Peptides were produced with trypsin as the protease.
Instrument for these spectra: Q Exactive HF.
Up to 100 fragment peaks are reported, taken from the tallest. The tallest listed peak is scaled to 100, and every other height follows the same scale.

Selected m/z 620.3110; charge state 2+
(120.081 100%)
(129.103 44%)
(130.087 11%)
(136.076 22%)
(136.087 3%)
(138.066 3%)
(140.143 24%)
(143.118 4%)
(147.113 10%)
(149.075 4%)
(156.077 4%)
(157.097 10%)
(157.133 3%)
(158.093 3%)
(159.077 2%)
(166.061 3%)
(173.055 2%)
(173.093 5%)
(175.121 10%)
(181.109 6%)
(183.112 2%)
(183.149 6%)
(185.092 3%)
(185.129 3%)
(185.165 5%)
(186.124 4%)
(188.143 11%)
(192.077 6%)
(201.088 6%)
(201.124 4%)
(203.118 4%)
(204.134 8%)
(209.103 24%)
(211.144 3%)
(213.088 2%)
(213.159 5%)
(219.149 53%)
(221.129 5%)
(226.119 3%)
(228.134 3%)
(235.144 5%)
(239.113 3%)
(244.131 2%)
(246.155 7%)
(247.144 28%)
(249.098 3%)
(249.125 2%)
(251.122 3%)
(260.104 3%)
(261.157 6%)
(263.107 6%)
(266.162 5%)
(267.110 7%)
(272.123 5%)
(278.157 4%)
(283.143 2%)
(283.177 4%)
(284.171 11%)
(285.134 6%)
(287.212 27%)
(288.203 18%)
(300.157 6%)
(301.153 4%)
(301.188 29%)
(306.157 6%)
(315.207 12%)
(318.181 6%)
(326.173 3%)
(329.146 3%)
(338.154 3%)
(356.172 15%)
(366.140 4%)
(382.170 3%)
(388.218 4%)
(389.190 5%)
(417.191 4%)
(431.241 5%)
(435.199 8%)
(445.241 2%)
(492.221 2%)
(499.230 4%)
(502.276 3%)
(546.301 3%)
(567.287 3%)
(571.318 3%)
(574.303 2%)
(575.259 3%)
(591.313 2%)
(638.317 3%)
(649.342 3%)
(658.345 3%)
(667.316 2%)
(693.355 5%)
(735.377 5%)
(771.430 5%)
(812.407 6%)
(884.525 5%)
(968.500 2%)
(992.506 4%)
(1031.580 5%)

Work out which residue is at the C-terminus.
Lysine [K].

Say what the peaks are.
y(1) 147.113
y(2) 284.171
y(3) 431.241
y(4) 502.276
y(5) 649.342
y(6) 812.407
y(8) 968.500
b(2) 157.097
b(3) 272.123
b(4) 329.146
y(1)-NH3 130.087
y(2)-H2O 266.162
a(2) 129.103
a(3) 244.131
a(4) 301.153
F immonium 120.081
Y immonium 136.076

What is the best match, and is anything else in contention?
{"GVDGVYFAFHK": "secure"}
Apparently also in the isolation window: AHFIISAPDIR, 2+, precursor 620.35. Ions: y(1) 175.121, b(2) 209.103, y(2) 288.203, b(3) 356.172, y(5) 571.318, y(7) 771.430, y(8) 884.525